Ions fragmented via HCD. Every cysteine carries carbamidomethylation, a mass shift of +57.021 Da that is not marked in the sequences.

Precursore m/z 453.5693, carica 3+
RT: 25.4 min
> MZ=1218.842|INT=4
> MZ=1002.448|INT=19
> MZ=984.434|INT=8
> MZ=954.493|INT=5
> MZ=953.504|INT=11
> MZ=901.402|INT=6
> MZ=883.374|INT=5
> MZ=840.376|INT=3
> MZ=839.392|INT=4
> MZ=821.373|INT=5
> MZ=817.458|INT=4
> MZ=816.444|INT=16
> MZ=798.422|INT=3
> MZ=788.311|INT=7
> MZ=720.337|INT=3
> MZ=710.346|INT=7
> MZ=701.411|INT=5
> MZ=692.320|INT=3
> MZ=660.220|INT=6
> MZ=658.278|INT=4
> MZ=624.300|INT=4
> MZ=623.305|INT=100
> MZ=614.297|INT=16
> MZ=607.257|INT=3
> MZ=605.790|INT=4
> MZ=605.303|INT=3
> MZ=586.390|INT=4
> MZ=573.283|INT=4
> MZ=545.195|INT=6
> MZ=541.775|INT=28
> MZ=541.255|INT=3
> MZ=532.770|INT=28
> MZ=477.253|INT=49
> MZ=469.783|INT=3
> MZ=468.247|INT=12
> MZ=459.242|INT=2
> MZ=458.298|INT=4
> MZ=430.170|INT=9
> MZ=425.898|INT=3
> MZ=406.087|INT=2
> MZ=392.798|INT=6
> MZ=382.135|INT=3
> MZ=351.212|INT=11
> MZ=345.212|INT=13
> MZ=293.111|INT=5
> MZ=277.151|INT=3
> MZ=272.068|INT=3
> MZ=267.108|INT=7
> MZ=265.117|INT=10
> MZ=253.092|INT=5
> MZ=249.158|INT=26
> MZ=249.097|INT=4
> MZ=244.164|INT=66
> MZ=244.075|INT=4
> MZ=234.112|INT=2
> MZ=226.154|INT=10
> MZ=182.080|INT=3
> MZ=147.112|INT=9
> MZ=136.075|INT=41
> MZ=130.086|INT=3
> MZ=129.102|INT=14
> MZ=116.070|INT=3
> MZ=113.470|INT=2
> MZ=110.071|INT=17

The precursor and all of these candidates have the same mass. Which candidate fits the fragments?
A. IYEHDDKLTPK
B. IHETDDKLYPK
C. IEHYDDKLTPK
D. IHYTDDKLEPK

A, which is IYEHDDKLTPK.

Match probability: 0.99
Peak assignments:
- y1, 147.112
- y2, 244.164
- y3, 345.212
- y4, 458.298
- y5, 586.390
- y6, 701.411
- y6^2, 351.212
- y7, 816.444
- y8, 953.504
- y8^2, 477.253
- y9^2, 541.775
- y10^2, 623.305
- b2, 277.151
- b5, 658.278
- b7, 901.402
- y1-H2O, 129.102
- y1-NH3, 130.086
- y2-H2O, 226.154
- y8-H2O^2, 468.247
- y9-H2O^2, 532.770
- y10-H2O^2, 614.297
- a2, 249.158
- internal EH-H2O, 249.097
- internal HD, 253.092
- internal YE-CO, 265.117
- internal EH, 267.108
- internal YE, 293.111
- internal EHD, 382.135
- internal YEH, 430.170
- internal YEHD, 545.195
- immonium H, 110.071
- immonium Y, 136.075